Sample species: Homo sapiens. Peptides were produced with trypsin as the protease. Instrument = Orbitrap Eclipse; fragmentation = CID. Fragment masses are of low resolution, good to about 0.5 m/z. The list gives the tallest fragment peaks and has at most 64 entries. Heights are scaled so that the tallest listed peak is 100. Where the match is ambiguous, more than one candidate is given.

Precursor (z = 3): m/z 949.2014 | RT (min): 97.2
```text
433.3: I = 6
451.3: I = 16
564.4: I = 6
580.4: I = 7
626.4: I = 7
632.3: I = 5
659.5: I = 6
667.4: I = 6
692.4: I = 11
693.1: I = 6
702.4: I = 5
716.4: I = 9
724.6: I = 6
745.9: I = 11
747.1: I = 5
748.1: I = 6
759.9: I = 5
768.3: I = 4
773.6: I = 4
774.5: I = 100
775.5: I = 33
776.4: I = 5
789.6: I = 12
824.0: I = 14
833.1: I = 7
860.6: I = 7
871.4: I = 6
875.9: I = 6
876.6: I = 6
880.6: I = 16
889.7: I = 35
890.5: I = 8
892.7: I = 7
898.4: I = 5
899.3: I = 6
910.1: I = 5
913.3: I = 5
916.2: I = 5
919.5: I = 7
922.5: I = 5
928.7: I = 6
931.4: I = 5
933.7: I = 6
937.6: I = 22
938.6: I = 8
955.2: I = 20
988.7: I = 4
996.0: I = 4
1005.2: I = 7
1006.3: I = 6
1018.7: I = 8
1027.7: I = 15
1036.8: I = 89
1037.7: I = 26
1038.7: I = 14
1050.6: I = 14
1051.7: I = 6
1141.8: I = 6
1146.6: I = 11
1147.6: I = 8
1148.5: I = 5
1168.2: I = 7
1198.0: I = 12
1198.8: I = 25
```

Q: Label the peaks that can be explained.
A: 451.3: y1 +K(tmtpro), 564.4: y2 +I, 774.5: y4 +PL, 937.6: y5 +Y, 1050.6: y6 +L, 580.4: b2 +(tmtpro)-QF, 667.4: b3 +S, 1146.6: b8, 955.2: b16++, 1036.8: b17++ +Y, 659.5: y3-H2O, 745.9: b12-H2O++, 789.6: b13-H2O++, 889.7: b15-H2O++, 1027.7: b17-H2O++, 1198.0: b20++ or y20-H2O++, 775.5: y4 isotope, 938.6: y5 isotope, 1051.7: y6 isotope, 1147.6: b8 isotope

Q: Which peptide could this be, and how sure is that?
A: (tmtpro)-QFSGPDPLSSTSSSLLYPLIK(tmtpro) (prob. 99%)

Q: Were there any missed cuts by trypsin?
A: None were missed.